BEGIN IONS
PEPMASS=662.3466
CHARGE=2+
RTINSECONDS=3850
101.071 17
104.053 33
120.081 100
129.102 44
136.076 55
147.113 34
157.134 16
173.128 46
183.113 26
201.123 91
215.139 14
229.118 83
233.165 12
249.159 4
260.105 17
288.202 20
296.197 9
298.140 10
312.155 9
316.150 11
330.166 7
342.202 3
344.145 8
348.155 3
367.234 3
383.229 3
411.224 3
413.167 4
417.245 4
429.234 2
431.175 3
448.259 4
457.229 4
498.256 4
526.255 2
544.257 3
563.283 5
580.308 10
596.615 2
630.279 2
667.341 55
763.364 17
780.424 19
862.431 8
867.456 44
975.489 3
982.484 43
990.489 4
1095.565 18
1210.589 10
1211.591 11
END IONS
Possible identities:
1. IDLDSLSYELR (prob. 99%)
Chemical formula: C58H94N14O21 | Precursor error: +5.2 ppm | Matched intensity: 53% | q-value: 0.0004 | Precursor neutral mass: 1322.679 Da | Order taken from the database: L10-R11
Fragment assignments: 201.123 [a2]; 229.118 [b2]; 667.341 [y5]; 136.076 [Y immonium]; 867.456 [y7]; 982.484 [y8]; 288.202 [y2]; 780.424 [y6]; 1095.565 [y9]; 1211.591 [y10 M+1]; 316.150 [internal-LDS]; 580.308 [y4]; 1210.589 [y10]; 298.140 [internal-LDS-18]; 344.145 [internal-DLD]; 563.283 [y4-17]; 457.229 [b4]; 417.245 [y3]; 431.175 [internal-DLDS]; 544.257 [b5]; 342.202 [b3]; 526.255 [b5-18]; 429.234 [a4]

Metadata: Digest: trypsin. The mass spectrometer was Q Exactive HF.